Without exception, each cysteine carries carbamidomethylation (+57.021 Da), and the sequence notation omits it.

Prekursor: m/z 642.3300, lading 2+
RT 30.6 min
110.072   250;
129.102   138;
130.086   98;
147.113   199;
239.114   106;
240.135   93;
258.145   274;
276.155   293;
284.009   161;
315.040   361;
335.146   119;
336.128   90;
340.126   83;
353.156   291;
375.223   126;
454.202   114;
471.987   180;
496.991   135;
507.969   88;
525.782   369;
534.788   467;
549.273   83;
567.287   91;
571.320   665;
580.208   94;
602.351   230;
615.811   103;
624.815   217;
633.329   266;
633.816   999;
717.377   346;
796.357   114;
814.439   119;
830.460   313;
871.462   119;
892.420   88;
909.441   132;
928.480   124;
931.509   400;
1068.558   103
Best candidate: TNHTLN(deam)NLVEK - almost certain, 98%
Mods: deamidation on N6; Precursor error: -4.9 ppm; Matched intensity: 71%; Order taken from the database: T1-N2
Fragment matches: 633.816 -> p-NH3^2; 534.788 -> y9^2; 931.509 -> y8; 525.782 -> y9-H2O^2; 717.377 -> y6; 830.460 -> y7; 276.155 -> y2; 353.156 -> b3; 258.145 -> y2-H2O; 633.329 -> p-H2O^2; 110.072 -> imm H; 602.351 -> y5; 147.113 -> y1; 129.102 -> y1-H2O; 909.441 -> b8; 375.223 -> y3; 335.146 -> b3-H2O; 454.202 -> b4; 796.357 -> b7; 239.114 -> int. HT; 1068.558 -> y9; 130.086 -> y1-NH3; 567.287 -> b5; 336.128 -> b3-NH3; 892.420 -> b8-NH3; 549.273 -> b5-H2O

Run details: Organism: Homo sapiens. Digest: trypsin. Fragmentation: HCD.